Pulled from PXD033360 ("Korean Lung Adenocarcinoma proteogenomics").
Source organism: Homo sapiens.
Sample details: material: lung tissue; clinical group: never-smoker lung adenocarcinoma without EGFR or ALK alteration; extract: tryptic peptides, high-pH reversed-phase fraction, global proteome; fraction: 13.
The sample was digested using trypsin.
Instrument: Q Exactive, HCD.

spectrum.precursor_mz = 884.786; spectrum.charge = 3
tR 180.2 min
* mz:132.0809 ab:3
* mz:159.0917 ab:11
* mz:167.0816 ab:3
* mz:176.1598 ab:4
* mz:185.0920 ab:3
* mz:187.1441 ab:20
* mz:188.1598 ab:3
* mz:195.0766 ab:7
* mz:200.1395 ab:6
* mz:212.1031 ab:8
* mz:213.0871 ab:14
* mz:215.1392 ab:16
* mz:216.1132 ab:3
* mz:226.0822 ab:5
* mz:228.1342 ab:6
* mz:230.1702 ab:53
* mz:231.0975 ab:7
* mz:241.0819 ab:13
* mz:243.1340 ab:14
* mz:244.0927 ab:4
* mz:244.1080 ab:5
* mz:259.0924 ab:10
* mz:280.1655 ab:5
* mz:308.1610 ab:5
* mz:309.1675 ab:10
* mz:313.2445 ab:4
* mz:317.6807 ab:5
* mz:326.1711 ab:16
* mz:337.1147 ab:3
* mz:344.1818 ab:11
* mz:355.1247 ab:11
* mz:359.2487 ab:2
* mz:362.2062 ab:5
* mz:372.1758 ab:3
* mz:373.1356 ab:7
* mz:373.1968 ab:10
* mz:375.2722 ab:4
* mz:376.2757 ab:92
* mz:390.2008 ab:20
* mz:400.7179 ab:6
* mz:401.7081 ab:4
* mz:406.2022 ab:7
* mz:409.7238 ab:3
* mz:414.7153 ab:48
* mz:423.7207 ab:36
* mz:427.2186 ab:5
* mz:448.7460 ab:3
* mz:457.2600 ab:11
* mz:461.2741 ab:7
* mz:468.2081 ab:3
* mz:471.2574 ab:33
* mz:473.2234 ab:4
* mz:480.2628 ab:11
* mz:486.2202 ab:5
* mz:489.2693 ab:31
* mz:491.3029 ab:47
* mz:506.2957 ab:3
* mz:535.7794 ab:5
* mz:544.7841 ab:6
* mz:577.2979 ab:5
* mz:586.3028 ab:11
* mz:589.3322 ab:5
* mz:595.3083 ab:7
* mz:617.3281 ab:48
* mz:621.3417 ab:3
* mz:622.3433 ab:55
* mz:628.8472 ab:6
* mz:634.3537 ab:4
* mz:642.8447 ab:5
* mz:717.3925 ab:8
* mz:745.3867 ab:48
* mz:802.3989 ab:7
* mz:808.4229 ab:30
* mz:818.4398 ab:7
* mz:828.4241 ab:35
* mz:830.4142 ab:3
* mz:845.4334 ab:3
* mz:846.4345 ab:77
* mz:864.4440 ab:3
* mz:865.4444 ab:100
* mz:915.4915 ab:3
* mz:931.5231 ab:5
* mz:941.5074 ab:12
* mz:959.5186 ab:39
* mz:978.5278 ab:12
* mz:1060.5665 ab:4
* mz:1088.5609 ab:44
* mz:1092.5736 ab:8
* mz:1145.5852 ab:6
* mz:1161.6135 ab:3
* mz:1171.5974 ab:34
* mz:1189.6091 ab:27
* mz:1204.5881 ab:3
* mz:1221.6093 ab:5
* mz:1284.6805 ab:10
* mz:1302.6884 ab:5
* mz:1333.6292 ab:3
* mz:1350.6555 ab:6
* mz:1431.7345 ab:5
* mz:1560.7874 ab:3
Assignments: y5 at 865.4444, y1 at 376.2757, b5 at 846.4345, y3 at 622.3433, tag ion at 230.1702, b4 at 745.3867, b3 at 617.3281, y2 at 491.3029, b7 at 1088.5609, b6 at 959.5186, b5-H2O at 828.4241, b8-H2O at 1171.5974, b2-H2O at 471.2574, b2 at 489.2693, y4 at 808.4229, b8 at 1189.6091, b1 at 390.2008, int(TI-CO) at 187.1441, int(TI) at 215.1392, int(TIE-H2O) at 326.1711, int(ET-H2O) at 213.0871, int(IE) at 243.1340, int(EE-H2O) at 241.0819, b6-H2O at 941.5074, y6 at 978.5278, int(TIE) at 344.1818, int(EEN-H2O) at 355.1247, immonium W at 159.0917, int(EE) at 259.0924, b9-H2O at 1284.6805, a4 at 717.3925, y7 at 1092.5736, a2 at 461.2741, a5 at 818.4398, int(ET) at 231.0975, int(EEN) at 373.1356, y9 at 1350.6555, int(VQ-CO) at 200.1395, int(VQ) at 228.1342, b10 at 1431.7345, int(EN-H2O) at 226.0822, int(GW) at 244.1080, y8 at 1221.6093, a6 at 931.5231, int(IEEN) at 486.2202, a1 at 362.2062, b9 at 1302.6884, a3 at 589.3322, int(EN) at 244.0927, a7 at 1060.5665, int(ETIE) at 473.2234, int(IEE) at 372.1758, a8 at 1161.6135, y9-NH3 at 1333.6292, b11 at 1560.7874, y8-NH3 at 1204.5881, int(GW-CO) at 216.1132, y1-NH3 at 359.2487
Best match: (tmt)-C(cam)VQQTIETIEENIGWMDK(tmt) [0.99]
PTMs: a TMT 6/10/11-plex tag on the N-terminus, carbamidomethylation on C1 and a TMT 6/10/11-plex tag on K18
Molecular formula: C109[13C]8H188N26[15N]2O37S2
Calculated mass: 2651.3341 Da
Intensity explained: 79%
Cleavages seen: 17 of 17
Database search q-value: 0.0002